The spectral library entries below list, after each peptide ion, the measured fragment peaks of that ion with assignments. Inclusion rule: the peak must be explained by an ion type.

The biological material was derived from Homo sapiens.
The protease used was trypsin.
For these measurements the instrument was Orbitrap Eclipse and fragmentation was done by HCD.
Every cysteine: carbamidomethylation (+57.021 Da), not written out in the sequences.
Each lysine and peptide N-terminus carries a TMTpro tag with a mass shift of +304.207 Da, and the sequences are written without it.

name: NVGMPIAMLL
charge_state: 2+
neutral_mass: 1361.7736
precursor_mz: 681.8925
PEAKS
#1 175.09 / 154 <AM-CO internal>
#2 183.15 / 1578 <PI-CO internal>
#3 203.08 / 177 <AM internal>
#4 211.14 / 988 <PI internal>
#5 217.14 / 510 <ML-CO internal>
#6 245.13 / 229 <ML internal>
#7 245.18 / 649 <y2+>
#8 282.18 / 1935 <PIA internal>
#9 413.22 / 197 <MPIA internal>
#10 419.26 / 458 <b1+>
#11 490.33 / 137 <a2+>
#12 518.32 / 508 <b2+>
#13 575.35 / 2634 <b3+>
#14 678.39 / 967 <a4+>
#15 706.38 / 10000 <b4+>
#16 803.44 / 157 <b5+>
#17 888.53 / 251 <a6+>
#18 916.52 / 994 <b6+>
#19 959.56 / 146 <a7+>
#20 987.56 / 1898 <b7+>
#21 1118.60 / 403 <b8+>
//
Probability: 0.99

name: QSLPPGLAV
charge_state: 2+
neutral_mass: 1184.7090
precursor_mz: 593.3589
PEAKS
#1 118.09 / 440 <y1+>
#2 189.12 / 1172 <y2+>
#3 252.13 / 3394 <PPG internal>
#4 268.16 / 677 <PGL internal>
#5 305.21 / 1125 <intact tag>
#6 339.20 / 591 <PGLA internal>
#7 365.22 / 1866 <LPPG internal>
#8 433.27 / 1613 <b1+>
#9 436.25 / 1086 <PPGLA internal>
#10 456.28 / 739 <y5+>
#11 492.31 / 534 <a2+>
#12 502.29 / 1366 <b2-H2O+>
#13 520.30 / 5117 <b2+>
#14 553.33 / 3577 <y6+>
#15 605.39 / 2393 <a3+>
#16 615.38 / 2107 <b3-H2O+>
#17 633.39 / 10000 <b3+>
#18 884.51 / 1917 <b6+>
//
Probability: 0.99